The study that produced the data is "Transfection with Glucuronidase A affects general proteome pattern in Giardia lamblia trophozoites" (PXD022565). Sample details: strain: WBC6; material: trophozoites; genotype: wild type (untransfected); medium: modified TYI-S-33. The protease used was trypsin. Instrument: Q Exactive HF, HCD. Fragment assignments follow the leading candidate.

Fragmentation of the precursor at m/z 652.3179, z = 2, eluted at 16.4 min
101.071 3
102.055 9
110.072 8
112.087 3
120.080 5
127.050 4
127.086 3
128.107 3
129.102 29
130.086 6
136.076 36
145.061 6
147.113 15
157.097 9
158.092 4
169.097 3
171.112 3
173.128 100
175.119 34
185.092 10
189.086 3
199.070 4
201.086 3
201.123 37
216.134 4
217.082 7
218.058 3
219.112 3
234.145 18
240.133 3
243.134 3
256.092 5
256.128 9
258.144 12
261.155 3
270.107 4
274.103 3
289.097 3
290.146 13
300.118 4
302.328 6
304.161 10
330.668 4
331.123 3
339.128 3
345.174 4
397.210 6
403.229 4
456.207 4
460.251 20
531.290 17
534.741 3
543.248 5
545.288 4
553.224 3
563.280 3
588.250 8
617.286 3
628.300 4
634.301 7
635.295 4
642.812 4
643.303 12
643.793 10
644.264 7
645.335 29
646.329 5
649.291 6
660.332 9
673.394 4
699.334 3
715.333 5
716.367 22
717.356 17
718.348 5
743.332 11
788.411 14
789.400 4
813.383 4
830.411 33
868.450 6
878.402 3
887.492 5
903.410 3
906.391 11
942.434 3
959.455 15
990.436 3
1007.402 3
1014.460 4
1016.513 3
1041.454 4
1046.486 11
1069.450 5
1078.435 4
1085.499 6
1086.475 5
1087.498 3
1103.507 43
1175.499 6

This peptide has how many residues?
The peptide has 13 residues.

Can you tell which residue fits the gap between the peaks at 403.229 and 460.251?
Gap: 57.022 | Match: glycine (G) | Residue mass: 57.021

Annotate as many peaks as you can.
173.128  a2+
1103.507  y11+
201.123  b2+
175.119  y1+
830.411  y8+
129.102  internal GV-CO
645.335  y6+
716.367  y7+
460.251  y4+
531.290  y5+
959.455  y9+
258.144  b3+
1046.486  y10+
304.161  y2+
157.097  internal GV
102.055  E immonium
217.082  internal SE
145.061  internal GS
1085.499  y11-H2O+
1086.475  y11-NH3+
256.092  internal GSE-H2O
543.248  y11-H2O++
127.050  internal GS-H2O
813.383  y8-NH3+
456.207  b5-H2O+
628.300  y6-NH3+
403.229  y3+
158.092  y1-NH3+
345.174  b4+
199.070  internal SE-H2O
331.123  internal SEN
240.133  b3-H2O+
171.112  internal LG
274.103  internal GSE
942.434  y9-NH3+
189.086  internal SE-CO
112.087  R-NH3 immonium

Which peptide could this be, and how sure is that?
SLGSENANAGVER
Estimated confidence: confident
Close rivals: none
Likely interfering peptide: SPALKENAGPSDAGPTNNSK (3+), giving y1+ 147.113, b2+ 185.092, y2+ 234.145, b3+ 256.128, y5+ 563.280, y6+ 660.332, y7+ 717.356, b9+ 868.450, y9+ 903.410, y11+ 1087.498